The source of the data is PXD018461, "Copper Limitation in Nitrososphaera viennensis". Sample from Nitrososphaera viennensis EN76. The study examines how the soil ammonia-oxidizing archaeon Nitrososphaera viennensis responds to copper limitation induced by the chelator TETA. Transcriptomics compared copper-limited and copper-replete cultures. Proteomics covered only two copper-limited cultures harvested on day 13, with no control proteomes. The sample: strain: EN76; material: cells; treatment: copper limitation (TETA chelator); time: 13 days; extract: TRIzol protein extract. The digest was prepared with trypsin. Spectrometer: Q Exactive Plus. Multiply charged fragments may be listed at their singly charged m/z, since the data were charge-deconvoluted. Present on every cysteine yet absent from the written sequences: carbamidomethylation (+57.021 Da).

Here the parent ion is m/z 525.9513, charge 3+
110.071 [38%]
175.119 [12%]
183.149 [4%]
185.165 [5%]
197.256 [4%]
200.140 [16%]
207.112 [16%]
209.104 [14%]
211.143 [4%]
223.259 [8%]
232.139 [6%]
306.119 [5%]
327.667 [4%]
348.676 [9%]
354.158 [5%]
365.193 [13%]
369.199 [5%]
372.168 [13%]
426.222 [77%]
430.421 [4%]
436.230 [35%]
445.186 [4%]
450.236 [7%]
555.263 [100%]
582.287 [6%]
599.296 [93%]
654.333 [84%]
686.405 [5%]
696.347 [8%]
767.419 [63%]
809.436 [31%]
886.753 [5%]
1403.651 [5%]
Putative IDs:
1) NIHAYPILVEGHGR (almost certain, 99%)
Error: +0.2 ppm
Bond coverage: 11 of 13
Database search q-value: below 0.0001
Taxon: Nitrososphaera viennensis
Measured neutral mass: 1574.832 Da
Interpreted peaks:
555.26 → y5
599.30 → b5
654.33 → y6
426.22 → y4
767.42 → y7
110.07 → H immonium
436.23 → b4
809.44 → b7
200.14 → a2
209.10 → int. HA
372.17 → int. HAY
365.19 → b3
175.12 → y1
348.68 → b6++
696.35 → b6
232.14 → y2
369.20 → y3
327.67 → y6++
211.14 → int. PI
183.15 → int. PI-CO